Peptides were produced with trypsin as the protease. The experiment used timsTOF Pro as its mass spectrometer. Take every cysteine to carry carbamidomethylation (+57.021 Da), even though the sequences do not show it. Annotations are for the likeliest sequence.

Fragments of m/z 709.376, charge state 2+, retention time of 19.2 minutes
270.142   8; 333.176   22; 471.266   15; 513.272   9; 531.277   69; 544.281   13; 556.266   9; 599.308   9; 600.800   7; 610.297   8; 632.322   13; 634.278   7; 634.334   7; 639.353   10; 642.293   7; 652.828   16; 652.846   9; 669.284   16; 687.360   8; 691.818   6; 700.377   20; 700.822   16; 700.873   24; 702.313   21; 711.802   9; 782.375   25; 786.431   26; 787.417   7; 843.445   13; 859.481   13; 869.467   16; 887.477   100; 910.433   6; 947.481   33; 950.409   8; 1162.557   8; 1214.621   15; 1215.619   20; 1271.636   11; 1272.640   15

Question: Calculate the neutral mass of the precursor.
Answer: 1416.737 Da, the result of (m/z minus 1.00728) times 2.

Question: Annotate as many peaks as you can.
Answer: y3 +EGK 333.176 | y5 +PT 531.277 | y6 +T 632.322 | y9 +PAF 947.481 | y12++ +SNR 652.828 | b4 471.266 | b6 +PA 639.353 | b7 +F 786.431 | b8 +T 887.477 | b11 +PTE 1214.621 | b12 +G 1271.636 | y5-H2O 513.272 | y11-NH3++ 600.800 | b8-H2O 869.467 | b11-NH3++ 599.308 | a8 859.481 | p-H2O++ 700.377 | p-NH3++ 700.873 | b11 13C 1215.619 | b12 13C 1272.640

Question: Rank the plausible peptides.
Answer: LSNRPAFTPTEGK (confident)

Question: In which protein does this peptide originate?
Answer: Uncharacterized protein (XAT740_LOCUS13639, A0A814HG20, Adineta ricciae), residues 374 to 386; number of other genes with the same peptide: 8.